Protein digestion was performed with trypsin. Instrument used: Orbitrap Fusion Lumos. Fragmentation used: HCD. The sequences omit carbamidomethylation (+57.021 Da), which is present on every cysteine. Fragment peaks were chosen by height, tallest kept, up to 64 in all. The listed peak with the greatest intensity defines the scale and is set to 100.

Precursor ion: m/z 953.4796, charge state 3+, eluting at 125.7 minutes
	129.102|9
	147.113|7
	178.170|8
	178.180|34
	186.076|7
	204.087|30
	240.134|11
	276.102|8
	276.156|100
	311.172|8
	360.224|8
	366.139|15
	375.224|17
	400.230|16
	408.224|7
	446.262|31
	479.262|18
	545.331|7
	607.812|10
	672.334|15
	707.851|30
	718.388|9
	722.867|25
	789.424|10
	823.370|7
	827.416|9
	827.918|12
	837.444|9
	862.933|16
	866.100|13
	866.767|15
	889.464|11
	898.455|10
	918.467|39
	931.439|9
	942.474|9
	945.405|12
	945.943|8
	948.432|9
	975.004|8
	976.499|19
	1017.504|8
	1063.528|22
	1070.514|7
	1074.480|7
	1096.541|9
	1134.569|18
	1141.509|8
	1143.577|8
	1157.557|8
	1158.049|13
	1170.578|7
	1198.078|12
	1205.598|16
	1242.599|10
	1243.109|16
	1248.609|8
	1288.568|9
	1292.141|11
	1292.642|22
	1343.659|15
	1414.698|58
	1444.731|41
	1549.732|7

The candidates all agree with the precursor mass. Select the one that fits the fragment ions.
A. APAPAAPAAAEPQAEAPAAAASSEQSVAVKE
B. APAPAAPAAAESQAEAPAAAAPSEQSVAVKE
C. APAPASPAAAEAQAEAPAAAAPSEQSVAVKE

A, APAPAAPAAAEPQAEAPAAAASSEQSVAVKE.

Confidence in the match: high, 98%
Ion assignments:
- b3, 240.134
- y2, 276.156
- internal APAA, 311.172
- y3, 375.224
- b5, 408.224
- y4, 446.262
- b6, 479.262
- y5, 545.331
- b9, 718.388
- y15++, 722.867
- b10, 789.424
- y8, 889.464
- b11, 918.467
- y9, 976.499
- y10, 1063.528
- y11, 1134.569
- b13, 1143.577
- y12, 1205.598
- b15, 1343.659
- b16, 1414.698
- y15, 1444.731